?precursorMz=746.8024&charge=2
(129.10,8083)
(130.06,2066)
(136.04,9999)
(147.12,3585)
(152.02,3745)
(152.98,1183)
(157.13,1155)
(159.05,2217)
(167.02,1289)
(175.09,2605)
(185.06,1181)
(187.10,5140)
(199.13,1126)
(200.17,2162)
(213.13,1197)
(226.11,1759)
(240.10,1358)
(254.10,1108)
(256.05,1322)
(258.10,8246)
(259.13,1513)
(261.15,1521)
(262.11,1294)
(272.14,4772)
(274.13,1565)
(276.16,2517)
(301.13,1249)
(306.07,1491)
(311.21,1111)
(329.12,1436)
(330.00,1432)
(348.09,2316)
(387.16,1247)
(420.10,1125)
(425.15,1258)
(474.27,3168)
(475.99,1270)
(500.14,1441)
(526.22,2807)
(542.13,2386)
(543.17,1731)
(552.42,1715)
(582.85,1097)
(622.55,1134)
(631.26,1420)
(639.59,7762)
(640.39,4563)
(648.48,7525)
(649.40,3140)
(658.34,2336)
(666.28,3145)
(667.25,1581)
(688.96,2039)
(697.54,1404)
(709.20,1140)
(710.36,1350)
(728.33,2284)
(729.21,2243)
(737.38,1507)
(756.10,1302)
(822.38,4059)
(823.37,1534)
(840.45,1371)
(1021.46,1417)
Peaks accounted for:
m/z 147.12: y1+
m/z 276.16: y2+
m/z 756.10: y6+
m/z 582.85: y9++
m/z 187.10: b2+
m/z 258.10: b3+
m/z 329.12: b4+
m/z 737.38: b7+
m/z 129.10: y1-H2O+
m/z 387.16: y3-H2O+
m/z 474.27: y4-H3PO4+
m/z 658.34: y6-H3PO4+
m/z 240.10: b3-H2O+
m/z 311.21: b4-H2O+
m/z 552.42: b6-H2O+
m/z 159.05: a2+
m/z 301.13: a4+
Candidates, best first:
- GEAAKLS[+79.9663]PSS[+79.9663]EEK 0.65
- GEAAKLS[+79.9663]PS[+79.9663]SEEK 0.30
The peaks do not settle the modification site.
From protein: DnaJ homolog subfamily B member 2 (Dnajb2, Q9QYI5) | Position in protein: 305-317

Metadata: Species of origin: Mus musculus. Acquisition instrument: Orbitrap Fusion Lumos. Fragments were measured at unit resolution, so match them within 0.5 m/z.